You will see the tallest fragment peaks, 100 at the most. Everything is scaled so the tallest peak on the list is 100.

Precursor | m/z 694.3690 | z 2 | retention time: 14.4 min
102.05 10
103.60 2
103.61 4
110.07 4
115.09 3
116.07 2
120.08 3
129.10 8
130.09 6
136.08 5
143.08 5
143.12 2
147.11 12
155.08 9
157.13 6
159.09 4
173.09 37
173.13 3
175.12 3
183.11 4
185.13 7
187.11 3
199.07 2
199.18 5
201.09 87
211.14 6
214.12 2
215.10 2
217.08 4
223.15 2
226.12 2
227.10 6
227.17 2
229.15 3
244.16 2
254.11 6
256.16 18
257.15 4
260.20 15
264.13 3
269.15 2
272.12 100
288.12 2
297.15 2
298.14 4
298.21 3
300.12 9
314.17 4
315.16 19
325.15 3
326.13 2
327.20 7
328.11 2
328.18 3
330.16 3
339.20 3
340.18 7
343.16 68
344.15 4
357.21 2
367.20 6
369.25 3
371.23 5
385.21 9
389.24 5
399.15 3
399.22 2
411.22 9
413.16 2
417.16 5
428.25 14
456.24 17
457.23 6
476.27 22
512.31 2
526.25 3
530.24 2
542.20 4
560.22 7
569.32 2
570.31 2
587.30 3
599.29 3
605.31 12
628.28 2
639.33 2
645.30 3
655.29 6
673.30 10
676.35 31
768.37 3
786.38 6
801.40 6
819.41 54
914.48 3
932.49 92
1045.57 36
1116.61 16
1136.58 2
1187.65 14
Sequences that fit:
#1 AEAAIIE[Methyl]AESEIK | high
Mods: methylation on E7 | Molecular formula: C60H102N14O23 | Intensity explained: 80% | Backbone bonds with an ion: 11 of 12 | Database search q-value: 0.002 | From protein: Major vault protein beta (mvpB, P54659) | Protein positions: 716-728 | Taxon: Dictyostelium discoideum | Measured neutral mass: 1386.723 Da | Stretches of unproven order: A1-E2
Peak identities:
mz,ion
102.05,immonium E
115.09,internal AA-CO
129.10,y1-H2O
130.09,y1-NH3
143.08,internal AA
147.11,y1
157.13,internal AI-CO
173.09,a2
185.13,internal AI
187.11,internal E[Methyl]A-CO
199.07,internal ES-H2O
199.18,internal II-CO
201.09,b2
215.10,internal E[Methyl]A
217.08,internal ES
227.17,internal II
229.15,internal IE[Methyl]-CO
254.11,b3-H2O
256.16,internal AAI
257.15,internal IE[Methyl]
260.20,y2
272.12,b3
288.12,internal AES
298.21,internal AII
315.16,a4
325.15,b4-H2O
326.13,internal E[Methyl]AE-H2O
328.18,internal IE[Methyl]A
330.16,y6-NH3++
343.16,b4
344.15,internal E[Methyl]AE
369.25,internal AAII
371.23,y3-H2O
385.21,internal EAAI
389.24,y3
417.16,internal AESE
428.25,a5
456.24,b5
476.27,y4
569.32,b6
587.30,y5-H2O
605.31,y5
676.35,y6
801.40,y7-H2O
819.41,y7
914.48,y8-H2O
932.49,y8
1045.57,y9
1116.61,y10
1187.65,y11

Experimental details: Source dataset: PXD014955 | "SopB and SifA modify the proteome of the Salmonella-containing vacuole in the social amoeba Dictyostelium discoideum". The study's record names Dictyostelium discoideum and Salmonella enterica subsp. enterica serovar Typhimurium str. 14028S. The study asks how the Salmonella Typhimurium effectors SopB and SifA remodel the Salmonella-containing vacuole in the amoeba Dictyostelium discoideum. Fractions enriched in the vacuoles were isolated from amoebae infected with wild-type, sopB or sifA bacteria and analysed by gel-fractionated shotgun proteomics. Conditions of this sample: fraction: gel slice 3. Enzyme: trypsin. Which instrument and fragmentation? Q Exactive and HCD.